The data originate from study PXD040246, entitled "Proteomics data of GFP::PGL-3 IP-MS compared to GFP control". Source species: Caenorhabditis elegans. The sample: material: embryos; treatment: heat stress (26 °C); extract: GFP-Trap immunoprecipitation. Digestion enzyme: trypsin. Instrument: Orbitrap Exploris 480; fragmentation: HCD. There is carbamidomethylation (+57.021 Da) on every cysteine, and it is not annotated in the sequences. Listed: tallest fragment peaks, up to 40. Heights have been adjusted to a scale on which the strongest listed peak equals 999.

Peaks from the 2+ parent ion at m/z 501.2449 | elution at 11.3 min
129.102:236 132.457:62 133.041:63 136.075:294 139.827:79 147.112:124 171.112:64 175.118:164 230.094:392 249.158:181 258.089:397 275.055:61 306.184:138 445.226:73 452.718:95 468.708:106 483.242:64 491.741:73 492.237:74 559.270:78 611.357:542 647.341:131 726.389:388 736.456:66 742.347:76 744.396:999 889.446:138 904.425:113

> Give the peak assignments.
175.118 y1, 647.341 y6, 744.396 y7, 904.425 y8, 452.718 y8(2+), 258.089 b2, 726.389 y7-H2O, 230.094 a2, 492.237 p-H2O(2+), 133.041 imm. C(cam)

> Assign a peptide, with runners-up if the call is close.
PCPTQVSGR [very strong, 98%]

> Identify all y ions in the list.
y1, y6, y7 and y8.

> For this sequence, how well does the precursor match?
Referenced to the computed m/z of 501.2453, the error is -0.8 ppm.

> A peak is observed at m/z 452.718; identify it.
m/z 452.718 is y8(2+): the last 8 residues (CPTQVSGR), charge 2+.

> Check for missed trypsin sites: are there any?
No site was missed.